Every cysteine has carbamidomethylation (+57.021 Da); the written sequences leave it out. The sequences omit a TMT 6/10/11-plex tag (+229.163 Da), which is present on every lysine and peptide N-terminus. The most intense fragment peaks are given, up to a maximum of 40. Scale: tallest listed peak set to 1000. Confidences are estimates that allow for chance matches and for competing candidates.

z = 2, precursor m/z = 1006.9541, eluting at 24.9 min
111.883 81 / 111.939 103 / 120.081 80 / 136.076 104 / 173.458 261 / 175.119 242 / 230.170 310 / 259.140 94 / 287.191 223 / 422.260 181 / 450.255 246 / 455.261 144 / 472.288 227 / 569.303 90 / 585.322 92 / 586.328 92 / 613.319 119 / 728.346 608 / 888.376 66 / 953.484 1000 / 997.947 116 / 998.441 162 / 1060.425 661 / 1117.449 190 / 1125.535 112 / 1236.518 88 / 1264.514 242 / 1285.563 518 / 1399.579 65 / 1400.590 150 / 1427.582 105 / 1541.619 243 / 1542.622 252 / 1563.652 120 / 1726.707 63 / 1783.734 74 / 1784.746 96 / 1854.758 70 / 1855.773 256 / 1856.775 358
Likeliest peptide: GYYDCGDGFYNPVTR - 99%
PTMs: only the fixed ones
Chemical formula: C87[13C]4H126N21[15N]O28S
Theoretical neutral mass: 2011.8937 Da
Mass error: -0.0 ppm
Bonds covered: 11 of 14
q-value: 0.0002
Species: Homo sapiens
Precursor neutral mass: 2011.894 Da
Identified fragments: 120.081 (Imm-F), 136.076 (Imm-Y), 175.119 (y1), 230.170 (whole tag), 259.140 (y2-NH3), 287.191 (b1), 422.260 (a2), 450.255 (b2), 455.261 (y4-NH3), 472.288 (y4), 569.303 (y5-NH3), 585.322 (a3), 586.328 (y5), 613.319 (b3), 728.346 (b4), 888.376 (b5), 953.484 (y8), 997.947 (prec-H2O^2+), 998.441 (prec-NH3^2+), 1060.425 (b7), 1117.449 (b8), 1125.535 (y10), 1236.518 (a9), 1264.514 (b9), 1285.563 (y11), 1399.579 (a10), 1400.590 (y12), 1427.582 (b10), 1541.619 (b11), 1542.622 (b11 13C), 1563.652 (y13), 1726.707 (y14)

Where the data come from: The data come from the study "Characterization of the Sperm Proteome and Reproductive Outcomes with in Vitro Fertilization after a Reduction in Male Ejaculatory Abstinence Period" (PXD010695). Organism: Homo sapiens. The sample: material: sperm from semen; clinical group: normal. Digestion enzyme: trypsin. Fragment spectra were generated by HCD and measured on Orbitrap Fusion.